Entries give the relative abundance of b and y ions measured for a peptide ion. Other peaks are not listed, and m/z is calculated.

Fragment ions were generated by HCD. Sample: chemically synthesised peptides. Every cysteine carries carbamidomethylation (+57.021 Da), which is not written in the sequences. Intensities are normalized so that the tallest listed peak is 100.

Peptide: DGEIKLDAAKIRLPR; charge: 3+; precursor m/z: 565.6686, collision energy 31
640.912[100] [y11^2+]
576.864[83] [y10^2+]
302.098[46] [b3]
462.809[37] [y8^2+]
697.454[35] [y12^2+]
520.322[25] [y9^2+]
175.119[13] [y1]
173.056[9] [b2]
415.182[5] [b4]
771.388[3] [b7]
656.361[3] [b6]
761.975[3] [y13^2+]
385.256[2] [y3]
272.172[1] [y2]
427.290[1] [y7^2+]
391.772[1] [y6^2+]
543.277[1] [b5]

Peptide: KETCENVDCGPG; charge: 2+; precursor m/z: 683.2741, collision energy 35
173.092[100] [y2]
230.114[39] [y3]
976.404[14] [b8]
1193.456[13] [b10]
861.377[11] [b7]
390.144[11] [y4]
1136.435[7] [b9]
762.309[7] [b6]
505.171[6] [y5]
648.266[6] [b5]
604.240[4] [y6]
519.223[3] [b4]
359.193[3] [b3]
381.658[2] [b6^2+]
431.192[2] [b7^2+]
258.145[2] [b2]
488.706[1] [b8^2+]
718.282[1] [y7]

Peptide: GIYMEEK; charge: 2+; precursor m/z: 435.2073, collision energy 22
699.302[100] [y5]
350.155[21] [y5^2+]
171.113[18] [b2]
536.238[17] [y4]
405.198[5] [y3]
276.155[5] [y2]
334.176[3] [b3]
406.697[2] [y6^2+]
147.113[2] [y1]

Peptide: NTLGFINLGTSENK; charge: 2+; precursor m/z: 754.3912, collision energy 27
1179.600[100] [y11]
862.427[54] [y8]
975.511[48] [y9]
216.098[40] [b2]
635.299[36] [y6]
1292.684[29] [y12]
1122.579[25] [y10]
748.384[16] [y7]
329.182[16] [b3]
646.846[14] [y12^2+]
386.203[14] [b4]
477.230[11] [y4]
533.272[9] [b5]
261.156[9] [y2]
578.278[8] [y5]
488.259[5] [y9^2+]
646.356[4] [b6]
390.198[3] [y3]
697.370[2] [y13^2+]
147.113[2] [y1]
760.399[1] [b7]
561.793[1] [y10^2+]
1031.552[1] [b10]
930.504[1] [b9]

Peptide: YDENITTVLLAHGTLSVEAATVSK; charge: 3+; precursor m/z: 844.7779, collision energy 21
949.533[100] [y19^2+]
1127.618[29] [y22^2+]
899.009[24] [y18^2+]
279.098[21] [b2]
1063.097[19] [y21^2+]
1006.075[18] [y20^2+]
798.951[15] [y16^2+]
635.267[14] [b5]
1185.132[14] [y23^2+]
848.486[11] [y17^2+]
522.183[10] [b4]
408.140[9] [b3]
742.409[9] [y15^2+]
1162.631[6] [y12]
705.378[4] [y7]
804.446[4] [y8]
685.851[4] [b12^2+]
685.867[4] [y14^2+]
736.315[4] [b6]
891.478[4] [y9]
650.349[3] [y13^2+]

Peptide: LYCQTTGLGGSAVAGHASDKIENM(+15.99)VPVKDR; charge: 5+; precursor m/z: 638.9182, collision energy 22
752.046[100] [y22^3+]
733.039[30] [y21^3+]
661.342[24] [y18^3+]
628.320[23] [y17^3+]
824.361[22] [b7]
809.417[18] [y14^2+]
808.748[17] [y24^3+]
685.021[13] [y19^3+]
714.032[12] [y20^3+]
604.640[11] [y16^3+]
277.155[10] [b2]
437.185[6] [b3]
789.741[6] [y23^3+]
614.362[4] [y5]
666.292[4] [b5]
767.339[3] [b6]
937.445[3] [b8]
842.431[3] [y25^3+]
565.244[3] [b4]
175.119[2] [y1]
906.457[2] [y16^2+]
552.279[2] [y9^2+]
941.976[2] [y17^2+]
876.113[1] [y26^3+]
585.633[1] [y15^3+]
994.466[1] [b9]
608.821[1] [y10^2+]
1209.557[1] [b12]
307.685[1] [y5^2+]
406.217[1] [y10^3+]
866.410[1] [b18^2+]
672.869[1] [y11^2+]
487.758[1] [y8^2+]
516.268[1] [y13^3+]

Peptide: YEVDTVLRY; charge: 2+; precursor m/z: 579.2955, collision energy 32
865.478[100] [y7]
293.113[92] [b2]
766.409[63] [y6]
651.382[44] [y5]
994.520[21] [y8]
451.266[14] [y3]
550.335[13] [y4]
338.182[8] [y2]
976.510[6] [b8]
182.081[4] [y1]
392.182[3] [b3]
507.209[2] [b4]
488.759[1] [b8^2+]
608.256[1] [b5]
326.195[1] [y5^2+]

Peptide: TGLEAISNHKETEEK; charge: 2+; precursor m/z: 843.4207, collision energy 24
1101.517[100] [y9]
770.368[95] [b14^2+]
707.844[55] [y12^2+]
472.240[48] [b5]
276.155[46] [y2]
585.324[36] [b6]
1014.485[33] [y8]
763.383[29] [y6]
1051.553[29] [b10]
1410.686[28] [b13]
764.386[27] [y13^2+]
401.203[25] [b4]
1285.638[25] [y11]
900.442[24] [y7]
643.323[24] [y11^2+]
635.288[23] [y5]
1214.601[22] [y10]
506.246[21] [y4]

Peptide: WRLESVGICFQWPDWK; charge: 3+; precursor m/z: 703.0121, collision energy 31
545.272[100] [y4]
828.436[94] [b7]
731.351[61] [y5]
941.520[59] [b8]
333.192[49] [y2]
1006.478[42] [y7]
1166.509[33] [y8]
147.113[29] [y1]
771.415[28] [b6]
859.410[24] [y6]
1101.551[19] [b9]
672.346[16] [b5]
781.882[15] [b12^2+]
1376.678[11] [b11]
585.314[5] [b4]
448.219[5] [y3]
583.758[4] [y8^2+]
830.409[4] [b13^2+]
882.924[3] [y14^2+]
414.722[3] [b7^2+]

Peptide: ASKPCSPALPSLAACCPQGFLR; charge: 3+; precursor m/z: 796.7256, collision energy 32
717.404[100] [y6]
1037.466[81] [y8]
1108.503[76] [y9]
877.435[55] [y7]
1179.540[55] [y10]
912.461[50] [b9]
799.377[20] [b8]
492.293[18] [y4]
175.119[18] [y1]
1476.709[15] [y13]
1096.546[11] [b11]
1379.656[11] [y12]
288.203[11] [y2]
359.206[10] [y6^2+]
620.352[9] [y5]
1292.624[9] [y11]
631.287[9] [b6]
738.858[8] [y13^2+]
439.221[6] [y7^2+]
456.734[5] [b9^2+]
435.271[5] [y3]
548.776[5] [b11^2+]
519.236[4] [y8^2+]
1351.704[3] [b14]
605.318[3] [b12^2+]
879.445[3] [y16^2+]
1280.667[3] [b13]
505.260[3] [b10^2+]
728.340[3] [b7]
640.837[3] [b13^2+]
544.255[2] [b5]
159.076[2] [b2]
287.171[2] [b3]
400.192[2] [b8^2+]

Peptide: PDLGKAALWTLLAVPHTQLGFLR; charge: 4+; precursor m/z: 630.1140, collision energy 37
1068.595[100] [y9]
534.801[63] [y9^2+]
834.483[50] [y7]
213.087[22] [b2]
486.275[19] [y8^2+]
733.436[15] [y6]
584.335[14] [y10^2+]
766.446[13] [b8]
971.542[13] [y8]
605.377[11] [y5]
653.362[10] [b7]
1167.663[10] [y10]
1238.700[9] [y11]
676.396[9] [y12^2+]
326.171[8] [b3]
1053.573[8] [b10]
175.119[7] [y1]
511.287[7] [b5]
527.290[6] [b10^2+]
582.325[5] [b6]